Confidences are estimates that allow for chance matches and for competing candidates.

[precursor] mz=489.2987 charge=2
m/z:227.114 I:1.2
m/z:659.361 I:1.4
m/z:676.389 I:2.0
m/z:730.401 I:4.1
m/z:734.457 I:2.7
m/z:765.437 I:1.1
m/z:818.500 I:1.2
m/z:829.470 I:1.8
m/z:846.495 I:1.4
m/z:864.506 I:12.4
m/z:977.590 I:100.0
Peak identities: b2-NH3 227.11; b5-NH3 659.36; b5 676.39; b6-NH3 730.40; y6 734.46; a7 818.50; b7-NH3 829.47; b7 846.50; precursor 977.59
Interpretation: SRYLRAVL
Confidence: high
Mods: none; Calculated mass: 976.5818 Da; Share of listed intensity explained: 90%; Backbone bonds with an ion: 3 of 7; Species: Homo sapiens; Observed mass: 976.583 Da; Residues whose order the peaks leave open: S1-R2, Y3-R5, A6-V7

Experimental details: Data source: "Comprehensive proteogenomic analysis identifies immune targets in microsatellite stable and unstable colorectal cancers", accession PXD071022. The biological source of the sample is Homo sapiens. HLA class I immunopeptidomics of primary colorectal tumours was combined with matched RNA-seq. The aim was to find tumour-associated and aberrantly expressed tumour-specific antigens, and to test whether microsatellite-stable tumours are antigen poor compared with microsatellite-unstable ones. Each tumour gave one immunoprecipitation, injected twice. Sample conditions: material: primary tumor tissue (colon); clinical group: colorectal adenocarcinoma; extract: HLA class I peptides (W6/32 immunoprecipitation). No protease was used to prepare these peptides. Measured on Orbitrap Ascend.